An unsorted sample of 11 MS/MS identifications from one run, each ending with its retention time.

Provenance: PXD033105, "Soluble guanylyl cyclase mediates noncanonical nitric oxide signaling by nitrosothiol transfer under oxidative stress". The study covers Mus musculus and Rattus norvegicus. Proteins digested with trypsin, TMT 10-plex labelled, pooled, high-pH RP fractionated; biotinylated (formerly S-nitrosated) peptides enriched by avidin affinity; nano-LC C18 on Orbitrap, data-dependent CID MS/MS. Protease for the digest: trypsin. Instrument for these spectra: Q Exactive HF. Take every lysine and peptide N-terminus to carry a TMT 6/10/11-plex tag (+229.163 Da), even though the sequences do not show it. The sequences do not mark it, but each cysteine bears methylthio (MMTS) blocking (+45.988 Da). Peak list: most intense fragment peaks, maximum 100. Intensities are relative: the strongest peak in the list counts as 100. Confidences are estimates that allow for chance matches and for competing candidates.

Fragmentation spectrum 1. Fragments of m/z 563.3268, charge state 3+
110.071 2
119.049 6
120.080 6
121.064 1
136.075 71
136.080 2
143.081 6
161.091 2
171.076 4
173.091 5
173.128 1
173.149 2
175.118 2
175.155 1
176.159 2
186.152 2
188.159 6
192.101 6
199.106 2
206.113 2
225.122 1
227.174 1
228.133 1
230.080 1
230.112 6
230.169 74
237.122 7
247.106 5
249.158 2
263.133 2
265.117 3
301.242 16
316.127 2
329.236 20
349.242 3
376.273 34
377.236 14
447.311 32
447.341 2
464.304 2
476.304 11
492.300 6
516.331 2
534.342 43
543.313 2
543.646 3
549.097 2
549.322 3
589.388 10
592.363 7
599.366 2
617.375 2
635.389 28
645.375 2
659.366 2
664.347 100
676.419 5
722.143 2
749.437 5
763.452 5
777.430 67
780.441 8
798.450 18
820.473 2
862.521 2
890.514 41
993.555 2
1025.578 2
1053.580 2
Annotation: 136.075 [immonium Y] | 227.174 [int. II] | 230.169 [tag ion] | 237.122 [int. YT-CO] | 247.106 [int. YT-H2O] | 265.117 [int. YT] | 301.242 [a1] | 329.236 [b1] | 376.273 [y1] | 447.311 [y2] | 464.304 [a2] | 492.300 [b2] | 516.331 [y3-H2O] | 534.342 [y3] | 549.322 [b3] | 617.375 [y4-H2O] | 635.389 [y4] | 664.347 [b4] | 749.437 [a5] | 777.430 [b5] | 780.441 [y5-H2O] | 798.450 [y5] | 862.521 [a6] | 890.514 [b6] | 1025.578 [a7] | 1053.580 [b7]
Top hit: VYGDIIYTSAK
Match confidence: 0.99
RT: 154.8 min

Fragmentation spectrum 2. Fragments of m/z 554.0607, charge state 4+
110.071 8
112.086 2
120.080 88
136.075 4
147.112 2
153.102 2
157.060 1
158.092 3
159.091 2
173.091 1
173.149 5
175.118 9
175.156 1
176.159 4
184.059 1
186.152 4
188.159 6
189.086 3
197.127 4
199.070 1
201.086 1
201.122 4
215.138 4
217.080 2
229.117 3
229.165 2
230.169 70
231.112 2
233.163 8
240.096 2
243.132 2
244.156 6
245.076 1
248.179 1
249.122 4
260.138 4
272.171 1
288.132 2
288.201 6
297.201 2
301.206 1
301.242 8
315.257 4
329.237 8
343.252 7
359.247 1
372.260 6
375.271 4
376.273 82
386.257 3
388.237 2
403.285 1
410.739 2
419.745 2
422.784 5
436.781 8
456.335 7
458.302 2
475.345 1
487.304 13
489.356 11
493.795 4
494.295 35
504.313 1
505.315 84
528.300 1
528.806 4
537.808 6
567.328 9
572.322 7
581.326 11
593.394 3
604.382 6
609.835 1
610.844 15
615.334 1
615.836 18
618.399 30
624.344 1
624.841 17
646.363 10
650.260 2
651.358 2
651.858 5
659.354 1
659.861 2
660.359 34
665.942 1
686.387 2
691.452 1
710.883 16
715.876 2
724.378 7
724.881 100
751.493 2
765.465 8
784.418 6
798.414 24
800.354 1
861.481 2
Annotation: 120.080 [immonium F] | 173.091 [int. AE-CO] | 201.086 [int. AE] | 215.138 [int. LE-CO] | 217.080 [int. ED-CO] | 230.169 [tag ion] | 243.132 [int. LE] | 244.156 [y2-H2O^2+] | 245.076 [int. ED] | 301.242 [a1] | 329.237 [b1] | 359.247 [y1-NH3] | 372.260 [b3^2+] | 376.273 [y1] | 386.257 [b2] | 436.781 [b4^2+] | 487.304 [y2-H2O] | 494.295 [b5^2+] | 505.315 [y2] | 528.806 [b6-H2O^2+] | 537.808 [b6^2+] | 572.322 [b7-H2O^2+] | 581.326 [b7^2+] | 615.836 [b8-H2O^2+] | 618.399 [y3] | 624.841 [b8^2+] | 651.358 [b9-H2O^2+] | 659.354 [int. GKED] | 660.359 [b9^2+] | 715.876 [b10-H2O^2+] | 724.881 [b10^2+] | 765.465 [y4] | 798.414 [b11^2+]
Top hit: VGKEDSSSAEFLEK
Match confidence: 0.99
RT: 126.3 min

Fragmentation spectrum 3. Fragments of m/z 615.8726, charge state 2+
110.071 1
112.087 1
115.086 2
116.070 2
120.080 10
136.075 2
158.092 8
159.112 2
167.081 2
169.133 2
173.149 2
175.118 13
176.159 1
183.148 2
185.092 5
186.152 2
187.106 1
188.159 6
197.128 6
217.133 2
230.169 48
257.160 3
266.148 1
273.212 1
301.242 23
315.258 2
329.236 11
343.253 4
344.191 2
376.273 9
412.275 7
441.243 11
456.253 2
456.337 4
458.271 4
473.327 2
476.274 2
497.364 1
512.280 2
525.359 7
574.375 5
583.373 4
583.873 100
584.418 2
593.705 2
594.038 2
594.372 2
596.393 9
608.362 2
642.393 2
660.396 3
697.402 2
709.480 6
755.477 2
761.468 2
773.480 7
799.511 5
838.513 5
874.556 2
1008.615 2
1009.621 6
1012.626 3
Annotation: 112.087 [immonium R-NH3] | 158.092 [y1-NH3] | 175.118 [y1] | 230.169 [tag ion] | 257.160 [y2-NH3] | 301.242 [a1] | 329.236 [b1] | 344.191 [y3-NH3] | 412.275 [b2-CH4SO] | 441.243 [y4-NH3] | 458.271 [y4] | 476.274 [b2] | 525.359 [b3-CH4SO] | 583.873 [precursor-CH4SO^2+] | 596.393 [b4-CH4SO] | 642.393 [y6] | 660.396 [b4] | 709.480 [b5-CH4SO] | 755.477 [y7] | 773.480 [b5] | 838.513 [y8-CH4SO]
Top hit: VM(+15.99)LALPSVR
Match confidence: 0.99
RT: 149.9 min

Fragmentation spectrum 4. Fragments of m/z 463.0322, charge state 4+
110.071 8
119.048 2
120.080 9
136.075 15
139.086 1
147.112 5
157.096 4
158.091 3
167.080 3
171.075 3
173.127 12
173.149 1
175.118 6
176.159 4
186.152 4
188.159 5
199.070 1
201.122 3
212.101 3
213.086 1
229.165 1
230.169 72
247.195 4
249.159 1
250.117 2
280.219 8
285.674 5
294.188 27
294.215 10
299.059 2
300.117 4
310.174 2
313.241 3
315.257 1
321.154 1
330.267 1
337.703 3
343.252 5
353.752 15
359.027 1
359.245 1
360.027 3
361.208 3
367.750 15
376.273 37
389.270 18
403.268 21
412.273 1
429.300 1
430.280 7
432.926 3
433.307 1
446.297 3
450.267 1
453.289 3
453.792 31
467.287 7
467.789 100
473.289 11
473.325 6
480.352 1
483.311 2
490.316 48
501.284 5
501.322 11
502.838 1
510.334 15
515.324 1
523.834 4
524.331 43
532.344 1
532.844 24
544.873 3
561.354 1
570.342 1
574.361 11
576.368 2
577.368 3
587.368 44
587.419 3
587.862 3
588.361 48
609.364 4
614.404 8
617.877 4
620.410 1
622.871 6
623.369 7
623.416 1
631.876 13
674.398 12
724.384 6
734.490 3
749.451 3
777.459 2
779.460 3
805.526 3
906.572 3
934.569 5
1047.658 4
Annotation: 120.080 [immonium F] | 212.101 [int. PN] | 230.169 [tag ion] | 285.674 [y3-NH3^2+] | 294.188 [y3^2+] | 294.215 [b1^2+] | 337.703 [y4^2+] | 359.245 [y1-NH3] | 367.750 [b2^2+] | 376.273 [y1] | 403.268 [b3^2+] | 467.789 [b4^2+] | 473.289 [y2-NH3] | 490.316 [y2] | 515.324 [b5-H2O^2+] | 524.331 [b5^2+] | 570.342 [y3-NH3] | 587.368 [y3] | 587.419 [b1] | 588.361 [b6^2+] | 622.871 [b7-H2O^2+] | 623.369 [b7-H2O^2+ isotope] | 631.876 [b7^2+] | 674.398 [y4] | 734.490 [b2] | 805.526 [b3] | 906.572 [a4] | 934.569 [b4] | 1047.658 [b5]
Top hit: KFAELQSPNK
Match confidence: 0.99
RT: 109.6 min

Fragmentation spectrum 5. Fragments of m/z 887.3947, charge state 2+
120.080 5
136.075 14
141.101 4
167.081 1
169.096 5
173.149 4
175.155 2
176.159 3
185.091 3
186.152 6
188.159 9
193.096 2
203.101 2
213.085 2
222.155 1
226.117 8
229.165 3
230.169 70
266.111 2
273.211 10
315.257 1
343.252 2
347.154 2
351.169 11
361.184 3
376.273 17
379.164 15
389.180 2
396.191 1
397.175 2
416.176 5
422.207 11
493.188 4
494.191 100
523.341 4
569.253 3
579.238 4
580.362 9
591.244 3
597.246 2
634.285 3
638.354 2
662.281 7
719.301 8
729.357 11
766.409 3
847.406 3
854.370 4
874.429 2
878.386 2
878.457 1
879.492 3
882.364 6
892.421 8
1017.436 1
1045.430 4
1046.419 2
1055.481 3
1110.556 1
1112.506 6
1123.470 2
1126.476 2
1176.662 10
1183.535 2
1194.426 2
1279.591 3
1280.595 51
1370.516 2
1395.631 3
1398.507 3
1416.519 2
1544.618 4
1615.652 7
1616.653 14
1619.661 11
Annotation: 120.080 [immonium F] | 136.075 [immonium Y] | 141.101 [int. PA-CO] | 169.096 [int. PA] | 185.091 [int. DP-CO] | 213.085 [int. DP] | 226.117 [int. PAG] | 230.169 [tag ion] | 351.169 [a1] | 376.273 [y1] | 379.164 [b1] | 389.180 [int. PAGY] | 494.191 [b2] | 523.341 [y2] | 580.362 [y3] | 591.244 [b3] | 634.285 [a4] | 662.281 [b4] | 719.301 [b5] | 729.357 [y4] | 854.370 [a6] | 878.386 [precursor-H2O^2+] | 882.364 [b6] | 892.421 [y5] | 1017.436 [a7] | 1045.430 [b7] | 1055.481 [y6] | 1112.506 [y7] | 1183.535 [y8] | 1194.426 [b8] | 1280.595 [y9] | 1370.516 [a10] | 1395.631 [y10] | 1398.507 [b10]
Top hit: CDPAGYYCGFK
Match confidence: 0.99
RT: 169.1 min

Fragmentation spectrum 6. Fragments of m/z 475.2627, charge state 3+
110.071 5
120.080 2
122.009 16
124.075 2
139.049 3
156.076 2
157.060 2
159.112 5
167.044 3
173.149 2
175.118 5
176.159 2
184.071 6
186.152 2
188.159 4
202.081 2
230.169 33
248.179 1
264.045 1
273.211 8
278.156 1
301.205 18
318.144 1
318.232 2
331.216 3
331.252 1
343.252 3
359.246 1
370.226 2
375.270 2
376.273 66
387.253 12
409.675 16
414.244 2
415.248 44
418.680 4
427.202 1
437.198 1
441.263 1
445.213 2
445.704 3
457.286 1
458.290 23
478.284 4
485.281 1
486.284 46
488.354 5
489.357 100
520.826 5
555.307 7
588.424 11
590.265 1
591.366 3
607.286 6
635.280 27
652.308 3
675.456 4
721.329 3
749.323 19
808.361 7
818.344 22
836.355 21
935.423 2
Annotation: 184.071 [int. NS-H2O] | 202.081 [int. NS] | 230.169 [tag ion] | 264.045 [int. CN] | 273.211 [a1] | 301.205 [b1] | 359.246 [y1-NH3] | 376.273 [y1] | 387.253 [a2] | 415.248 [b2] | 458.290 [a3] | 486.284 [b3] | 489.357 [y2] | 588.424 [y3] | 607.286 [a4] | 635.280 [b4] | 675.456 [y4] | 721.329 [a5] | 749.323 [b5] | 808.361 [a6] | 818.344 [b6-H2O] | 836.355 [b6] | 935.423 [b7]
Top hit: ANACNSVIK
Match confidence: 0.99
RT: 123.3 min

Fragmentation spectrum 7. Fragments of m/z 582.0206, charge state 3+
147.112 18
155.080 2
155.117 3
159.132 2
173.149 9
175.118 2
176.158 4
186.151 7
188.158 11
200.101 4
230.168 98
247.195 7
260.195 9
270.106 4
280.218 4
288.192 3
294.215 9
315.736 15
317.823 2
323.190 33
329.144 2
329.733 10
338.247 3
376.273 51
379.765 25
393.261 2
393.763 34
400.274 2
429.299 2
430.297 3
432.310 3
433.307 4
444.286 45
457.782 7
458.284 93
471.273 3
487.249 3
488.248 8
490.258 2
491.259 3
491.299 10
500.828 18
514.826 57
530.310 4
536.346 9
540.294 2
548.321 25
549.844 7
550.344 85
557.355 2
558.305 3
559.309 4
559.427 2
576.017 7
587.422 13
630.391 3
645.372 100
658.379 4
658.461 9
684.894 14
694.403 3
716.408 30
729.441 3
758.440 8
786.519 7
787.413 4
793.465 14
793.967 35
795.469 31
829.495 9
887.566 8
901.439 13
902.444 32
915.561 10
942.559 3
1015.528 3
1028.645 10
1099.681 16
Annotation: 155.080 [int. PG] | 200.101 [int. AQ] | 230.168 [tag ion] | 270.106 [int. PGD] | 294.215 [b1^2+] | 323.190 [y4^2+] | 329.144 [int. AQE] | 329.733 [b2^2+] | 376.273 [y1] | 393.763 [b3^2+] | 458.284 [b4^2+] | 491.299 [y2] | 514.826 [b5^2+] | 530.310 [y3-H2O] | 548.321 [y3] | 550.344 [b6^2+] | 559.427 [a1] | 576.017 [precursor-H2O^3+] | 587.422 [b1] | 645.372 [y4] | 658.461 [b2] | 684.894 [b9^2+] | 716.408 [y5] | 786.519 [b3] | 829.495 [y6] | 887.566 [a4] | 915.561 [b4] | 1028.645 [b5] | 1099.681 [b6]
Top hit: KAQEIAPGDK
Match confidence: 0.99
RT: 79.1 min

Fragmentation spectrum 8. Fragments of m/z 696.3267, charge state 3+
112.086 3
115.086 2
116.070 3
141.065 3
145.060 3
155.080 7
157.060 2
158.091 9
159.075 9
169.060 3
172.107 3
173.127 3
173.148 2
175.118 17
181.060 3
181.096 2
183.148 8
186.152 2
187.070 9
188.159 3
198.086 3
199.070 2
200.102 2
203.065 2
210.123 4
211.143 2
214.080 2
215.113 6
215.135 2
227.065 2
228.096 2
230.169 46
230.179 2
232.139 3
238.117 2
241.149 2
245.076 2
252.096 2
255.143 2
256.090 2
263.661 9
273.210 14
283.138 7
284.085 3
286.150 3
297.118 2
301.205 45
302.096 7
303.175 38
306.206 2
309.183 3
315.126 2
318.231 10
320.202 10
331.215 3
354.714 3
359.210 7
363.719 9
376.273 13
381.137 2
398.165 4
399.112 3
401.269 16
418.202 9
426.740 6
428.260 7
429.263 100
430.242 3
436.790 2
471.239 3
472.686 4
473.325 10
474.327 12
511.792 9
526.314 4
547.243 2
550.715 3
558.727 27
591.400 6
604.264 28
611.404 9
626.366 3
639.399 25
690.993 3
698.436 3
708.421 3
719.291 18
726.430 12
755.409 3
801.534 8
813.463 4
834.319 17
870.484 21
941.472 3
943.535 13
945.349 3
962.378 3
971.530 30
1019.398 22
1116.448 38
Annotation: 112.086 [immonium R-NH3] | 141.065 [int. GT-H2O] | 145.060 [int. SG] | 155.080 [int. PG] | 158.091 [y1-NH3] | 159.075 [int. GT] | 169.060 [int. GE-H2O] | 175.118 [y1] | 183.148 [int. PL-CO] | 187.070 [int. GE] | 211.143 [int. PL] | 215.113 [y2-NH3] | 227.065 [int. ED-H2O] | 230.169 [tag ion] | 232.139 [y2] | 245.076 [int. ED] | 273.210 [a1] | 283.138 [int. PGQ] | 284.085 [int. DGE-H2O] | 286.150 [y3-NH3] | 301.205 [b1] | 302.096 [int. DGE] | 303.175 [y3] | 398.165 [int. PGQD] | 401.269 [a2] | 418.202 [y4] | 429.263 [b2] | 472.686 [y9-H2O^2+] | 526.314 [b3] | 547.243 [y5] | 558.727 [y11^2+] | 604.264 [y6] | 611.404 [a4] | 639.399 [b4] | 698.436 [a5] | 708.421 [b5-H2O] | 719.291 [y7] | 726.430 [b5] | 813.463 [b6] | 834.319 [y8] | 870.484 [b7] | 943.535 [a8] | 945.349 [y9-NH3] | 962.378 [y9] | 971.530 [b8] | 1019.398 [y10] | 1116.448 [y11]
Top hit: AQPLSSGTPGQDDGEDAGR
Match confidence: 0.99
RT: 86.1 min

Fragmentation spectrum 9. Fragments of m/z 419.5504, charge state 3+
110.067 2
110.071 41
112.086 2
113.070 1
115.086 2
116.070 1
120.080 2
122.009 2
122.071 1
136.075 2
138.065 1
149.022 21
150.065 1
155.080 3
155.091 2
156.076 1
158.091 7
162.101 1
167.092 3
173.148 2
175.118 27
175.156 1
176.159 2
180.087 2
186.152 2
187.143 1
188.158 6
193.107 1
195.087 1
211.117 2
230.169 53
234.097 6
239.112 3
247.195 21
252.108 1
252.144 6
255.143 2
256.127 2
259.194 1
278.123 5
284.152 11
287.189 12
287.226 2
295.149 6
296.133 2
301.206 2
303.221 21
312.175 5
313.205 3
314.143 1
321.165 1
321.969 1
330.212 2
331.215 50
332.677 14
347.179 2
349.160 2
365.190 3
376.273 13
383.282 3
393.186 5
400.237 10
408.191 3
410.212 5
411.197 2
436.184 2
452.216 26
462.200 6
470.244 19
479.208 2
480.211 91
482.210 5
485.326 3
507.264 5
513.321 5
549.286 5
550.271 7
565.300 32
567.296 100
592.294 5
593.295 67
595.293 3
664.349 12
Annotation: 110.071 [immonium H] | 112.086 [immonium R-NH3] | 155.080 [int. PG] | 158.091 [y1-NH3] | 175.118 [y1] | 211.117 [int. TH-CO] | 230.169 [tag ion] | 239.112 [int. TH] | 256.127 [int. PGT] | 278.123 [int. GTH-H2O] | 284.152 [y5^2+] | 295.149 [y2-NH3] | 296.133 [int. GTH] | 303.221 [a1] | 312.175 [y2] | 331.215 [b1] | 332.677 [y6^2+] | 393.186 [int. PGTH] | 452.216 [a2] | 462.200 [b2-H2O] | 470.244 [y4] | 480.211 [b2] | 549.286 [y5-H2O] | 550.271 [y5-NH3] | 565.300 [a3] | 567.296 [y5] | 593.295 [b3] | 664.349 [y6]
Top hit: TCLPPGTHR
Match confidence: 0.99
RT: 76.6 min

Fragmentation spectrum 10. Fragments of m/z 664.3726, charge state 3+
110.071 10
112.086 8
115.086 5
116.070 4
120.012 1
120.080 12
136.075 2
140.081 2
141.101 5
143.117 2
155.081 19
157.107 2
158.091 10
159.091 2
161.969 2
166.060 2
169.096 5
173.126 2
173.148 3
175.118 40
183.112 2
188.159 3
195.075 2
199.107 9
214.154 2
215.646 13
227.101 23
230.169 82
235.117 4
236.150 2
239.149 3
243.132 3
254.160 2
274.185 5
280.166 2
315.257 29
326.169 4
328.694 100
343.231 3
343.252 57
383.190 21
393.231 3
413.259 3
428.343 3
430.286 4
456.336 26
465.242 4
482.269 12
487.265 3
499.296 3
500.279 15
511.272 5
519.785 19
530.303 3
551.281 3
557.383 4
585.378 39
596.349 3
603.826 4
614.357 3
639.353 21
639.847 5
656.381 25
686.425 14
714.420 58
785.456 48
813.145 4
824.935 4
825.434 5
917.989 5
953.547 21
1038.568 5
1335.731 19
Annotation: 112.086 [immonium R-NH3] | 141.101 [int. AP-CO] | 155.081 [int. PG] | 157.107 [y1-H2O] | 158.091 [y1-NH3] | 169.096 [int. AP] | 175.118 [y1] | 199.107 [int. PE-CO] | 215.646 [y3^2+] | 227.101 [int. PE] | 230.169 [tag ion] | 243.132 [int. IE] | 280.166 [y4^2+] | 315.257 [a1] | 326.169 [int. IDP] | 328.694 [y5^2+] | 343.252 [b1] | 383.190 [int. PGID] | 413.259 [y3-NH3] | 428.343 [a2] | 430.286 [y3] | 456.336 [b2] | 482.269 [int. PEVR] | 511.272 [y9-NH3^2+] | 519.785 [y9^2+] | 551.281 [int. PAPGID] | 557.383 [a3] | 585.378 [b3] | 603.826 [y11^2+] | 639.353 [y12^2+] | 656.381 [y5] | 686.425 [a4] | 714.420 [b4] | 785.456 [b5] | 824.935 [y15^2+] | 825.434 [y15^2+ isotope] | 953.547 [b7] | 1038.568 [y9] | 1335.731 [b11]
Top hit: IIEEAPAPGIDPEVRR
Match confidence: 0.99
RT: 129.8 min

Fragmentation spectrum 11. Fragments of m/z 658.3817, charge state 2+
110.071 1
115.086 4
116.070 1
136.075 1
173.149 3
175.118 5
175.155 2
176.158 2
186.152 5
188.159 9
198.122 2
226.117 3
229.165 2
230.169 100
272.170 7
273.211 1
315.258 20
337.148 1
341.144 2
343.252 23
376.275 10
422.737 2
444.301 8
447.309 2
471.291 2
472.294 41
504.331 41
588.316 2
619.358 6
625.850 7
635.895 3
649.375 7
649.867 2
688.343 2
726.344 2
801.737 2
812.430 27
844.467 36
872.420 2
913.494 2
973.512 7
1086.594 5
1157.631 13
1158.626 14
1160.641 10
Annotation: 198.122 [int. PQ-CO] | 226.117 [int. PQ] | 230.169 [tag ion] | 315.258 [a1] | 341.144 [int. PQD] | 343.252 [b1] | 376.275 [y1] | 422.737 [y6^2+] | 444.301 [a2] | 447.309 [y2] | 472.294 [b2] | 504.331 [y3] | 619.358 [y4] | 649.375 [precursor-H2O^2+] | 649.867 [precursor-NH3^2+] | 812.430 [b5] | 844.467 [y6] | 973.512 [y7]
Top hit: LEPQDGAK
Match confidence: 0.99
RT: 87.0 min